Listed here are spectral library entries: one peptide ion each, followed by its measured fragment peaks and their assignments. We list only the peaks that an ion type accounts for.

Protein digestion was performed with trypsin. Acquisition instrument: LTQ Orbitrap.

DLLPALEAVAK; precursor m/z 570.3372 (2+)
141.101,"47" internal PA-CO
147.113,"29" y1
169.097,"109" internal PA
201.123,"834" a2
218.149,"64" y2
229.118,"632" b2
282.183,"95" internal LPA
314.171,"58" internal ALE
317.215,"40" y3
342.204,"32" b3
371.189,"26" internal EAVA
385.208,"35" internal ALEA
388.257,"94" y4
399.739,"399" y8²⁺
411.225,"114" internal PALE
456.287,"26" y9²⁺
482.262,"250" internal PALEA
581.328,"188" internal PALEAV
630.380,"175" y6
701.417,"214" y7
780.456,"22" y8-H2O
798.472,"999" y8
911.565,"81" y9
Posterior probability: 99%